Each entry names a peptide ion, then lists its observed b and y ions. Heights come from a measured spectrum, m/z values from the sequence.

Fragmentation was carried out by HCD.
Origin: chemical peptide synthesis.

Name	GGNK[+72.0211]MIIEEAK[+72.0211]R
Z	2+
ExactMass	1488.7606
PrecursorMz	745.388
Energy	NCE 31
idx, Mass, Abund %, Ion
1, 115.050, 13, b(2)
2, 175.119, 53, y(1)
3, 229.093, 33, b(3)
4, 429.209, 46, b(4)
5, 446.272, 20, y(3)
6, 531.287, 4, y(8)^2+
7, 560.250, 9, b(5)
8, 575.315, 29, y(4)
9, 673.334, 10, b(6)
10, 688.366, 6, y(10)^2+
11, 704.357, 65, y(5)
12, 786.418, 4, b(7)
13, 817.441, 100, y(6)
14, 930.525, 63, y(7)
15, 1044.503, 1, b(9)
16, 1061.566, 74, y(8)
17, 1261.682, 5, y(9)

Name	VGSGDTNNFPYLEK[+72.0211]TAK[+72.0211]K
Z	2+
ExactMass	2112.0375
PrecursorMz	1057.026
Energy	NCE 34
idx, Mass, Abund %, Ion
1, 147.113, 19, y(1)
2, 244.129, 12, b(3)
3, 347.229, 12, y(2)
4, 418.266, 17, y(3)
5, 519.314, 20, y(4)
6, 719.430, 21, y(5)
7, 848.472, 12, y(6)
8, 961.556, 13, y(7)
9, 1221.672, 100, y(9)
10, 1368.741, 20, y(10)

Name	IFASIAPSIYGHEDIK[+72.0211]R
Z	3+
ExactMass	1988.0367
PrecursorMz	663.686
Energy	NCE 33
idx, Mass, Abund %, Ion
1, 175.119, 11, y(1)
2, 261.160, 57, b(2)
3, 332.197, 10, b(3)
4, 375.235, 5, y(2)
5, 419.229, 3, b(4)
6, 435.227, 12, y(6)^2+
7, 463.738, 4, y(7)^2+
8, 488.319, 16, y(3)
9, 545.270, 7, y(8)^2+
10, 601.812, 9, y(9)^2+
11, 603.346, 10, y(4)
12, 603.350, 10, b(6)
13, 645.328, 12, y(10)^2+
14, 693.854, 100, y(11)^2+
15, 693.856, 100, b(13)^2+
16, 729.373, 44, y(12)^2+
17, 732.389, 11, y(5)
18, 785.915, 4, y(13)^2+
19, 829.431, 10, y(14)^2+
20, 864.949, 9, y(15)^2+
21, 869.448, 17, y(6)
22, 926.469, 49, y(7)
23, 1089.532, 58, y(8)
24, 1202.616, 8, y(9)
25, 1289.648, 19, y(10)
26, 1386.701, 76, y(11)
27, 1386.705, 76, b(13)
28, 1457.738, 10, y(12)

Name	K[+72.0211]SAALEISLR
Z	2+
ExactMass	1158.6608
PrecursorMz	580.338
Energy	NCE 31
idx, Mass, Abund %, Ion
1, 175.119, 44, y(1)
2, 272.160, 5, b(5)^2+
3, 288.155, 44, b(2)
4, 288.203, 8, y(2)
5, 336.682, 1, b(6)^2+
6, 359.193, 48, b(3)
7, 365.727, 1, y(6)^2+
8, 375.235, 25, y(3)
9, 401.245, 4, y(7)^2+
10, 430.230, 15, b(4)
11, 488.319, 35, y(4)
12, 543.314, 5, b(5)
13, 617.362, 53, y(5)
14, 672.356, 4, b(6)
15, 730.446, 65, y(6)
16, 785.440, 1, b(7)
17, 801.483, 63, y(7)
18, 872.472, 1, b(8)
19, 872.520, 100, y(8)
20, 959.552, 42, y(9)

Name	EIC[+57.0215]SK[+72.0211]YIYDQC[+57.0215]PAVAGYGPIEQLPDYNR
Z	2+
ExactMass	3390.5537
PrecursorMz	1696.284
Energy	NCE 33
idx, Mass, Abund %, Ion
1, 175.119, 22, y(1)
2, 452.225, 77, y(3)
3, 664.305, 100, y(5)
4, 777.389, 40, y(6)
5, 1034.490, 29, y(8)
6, 1301.648, 31, y(11)
7, 1521.733, 40, y(13)
8, 1592.770, 40, y(14)

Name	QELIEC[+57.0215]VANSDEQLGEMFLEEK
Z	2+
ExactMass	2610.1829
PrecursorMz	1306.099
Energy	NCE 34
idx, Mass, Abund %, Ion
1, 147.113, 29, y(1)
2, 258.108, 84, b(2)
3, 276.155, 20, y(2)
4, 371.193, 100, b(3)
5, 405.198, 24, y(3)
6, 518.282, 28, y(4)
7, 665.350, 44, y(5)
8, 796.391, 42, y(6)
9, 982.455, 61, y(8)
10, 1095.539, 25, y(9)
11, 1668.742, 18, y(14)

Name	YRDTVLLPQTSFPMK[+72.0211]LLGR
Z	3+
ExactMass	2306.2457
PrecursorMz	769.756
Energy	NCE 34
idx, Mass, Abund %, Ion
1, 175.119, 10, y(1)
2, 232.140, 11, y(2)
3, 345.224, 5, y(3)
4, 443.763, 19, y(7)^2+
5, 458.309, 8, y(4)
6, 479.771, 2, b(8)^2+
7, 536.246, 3, b(4)
8, 635.315, 14, b(5)
9, 658.425, 10, y(5)
10, 723.892, 3, y(12)^2+
11, 748.399, 42, b(6)
12, 789.465, 12, y(6)
13, 861.483, 93, b(7)
14, 886.511, 100, y(15)^2+
15, 886.518, 100, y(7)
16, 1033.586, 19, y(8)
17, 1086.594, 10, b(9)
18, 1120.618, 23, y(9)
19, 1221.666, 29, y(10)
20, 1274.674, 4, b(11)
21, 1349.725, 7, y(11)
22, 1421.742, 2, b(12)
23, 1446.777, 10, y(12)

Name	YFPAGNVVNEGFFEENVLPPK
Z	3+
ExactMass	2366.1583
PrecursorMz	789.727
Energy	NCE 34
idx, Mass, Abund %, Ion
1, 147.113, 17, y(1)
2, 171.113, 2, y(3)^2+
3, 244.166, 31, y(2)
4, 311.139, 5, b(2)
5, 341.218, 100, y(3)
6, 408.192, 2, b(3)
7, 454.302, 6, y(4)
8, 650.293, 3, b(6)
9, 667.414, 3, y(6)
10, 749.362, 4, b(7)
11, 796.456, 6, y(7)
12, 848.430, 3, b(8)
13, 925.499, 14, y(8)
14, 1072.567, 8, y(9)
15, 1148.537, 4, b(11)
16, 1219.636, 4, y(10)
17, 1276.657, 4, y(11)
18, 1295.605, 2, b(12)
19, 1519.743, 3, y(13)